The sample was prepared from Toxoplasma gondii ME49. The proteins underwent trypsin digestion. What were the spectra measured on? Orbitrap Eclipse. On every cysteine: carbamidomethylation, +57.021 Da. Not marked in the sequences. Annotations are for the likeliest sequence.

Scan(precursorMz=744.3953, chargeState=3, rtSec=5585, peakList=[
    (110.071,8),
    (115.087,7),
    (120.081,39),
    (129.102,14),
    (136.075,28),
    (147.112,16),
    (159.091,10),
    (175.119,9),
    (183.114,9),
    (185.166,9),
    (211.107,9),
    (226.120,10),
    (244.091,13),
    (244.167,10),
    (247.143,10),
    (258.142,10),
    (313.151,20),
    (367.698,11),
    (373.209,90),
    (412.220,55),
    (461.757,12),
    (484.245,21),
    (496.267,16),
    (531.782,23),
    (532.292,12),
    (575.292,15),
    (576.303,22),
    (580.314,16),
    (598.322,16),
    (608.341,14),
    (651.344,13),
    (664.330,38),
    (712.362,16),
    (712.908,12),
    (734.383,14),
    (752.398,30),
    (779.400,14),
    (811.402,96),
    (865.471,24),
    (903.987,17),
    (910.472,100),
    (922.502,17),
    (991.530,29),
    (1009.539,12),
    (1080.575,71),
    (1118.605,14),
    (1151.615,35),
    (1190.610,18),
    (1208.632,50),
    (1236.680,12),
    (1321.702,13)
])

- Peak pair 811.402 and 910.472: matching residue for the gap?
  The interval measures 99.070 and matches valine (V), residue mass 99.068.

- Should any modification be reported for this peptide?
  None to report.

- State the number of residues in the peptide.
  22 amino acid residues.

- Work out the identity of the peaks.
  147.112 -> y1+ +K | 373.209 -> y3+ +PE | 664.330 -> y5+ +YQ | 811.402 -> y6+ +F | 910.472 -> y7+ +V | 576.303 -> y10++ +AGL | 313.151 -> b3+ +SPQ | 412.220 -> b4+ +V | 608.341 -> b6+ +PV | 752.398 -> b8+ +SG | 865.471 -> b9+ +L | 922.502 -> b10+ +G | 1009.539 -> b11+ +S | 1080.575 -> b12+ +A | 1151.615 -> b13+ +A | 1208.632 -> b14+ +G | 1321.702 -> b15+ +L | 129.102 -> y1-H2O+ | 258.142 -> y2-H2O+ | 484.245 -> y4-NH3+ | 531.782 -> y9-H2O++ | 734.383 -> b8-H2O+ | 991.530 -> b11-H2O+ | 1190.610 -> b14-H2O+ | 226.120 -> internal PQ | 247.143 -> internal VF | 120.081 -> imm(F) | 136.075 -> imm(Y)

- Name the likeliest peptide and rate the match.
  {"SPQVPVSGLGSAAGLVFYQPEK": "95%"}

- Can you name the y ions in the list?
  y1, y3, y5, y6, y7 and y10.

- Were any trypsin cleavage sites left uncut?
  Count: 0.

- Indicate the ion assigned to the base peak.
  For m/z 910.472, the assignment is y7+: the last 7 residues (VFYQPEK), charge 1+.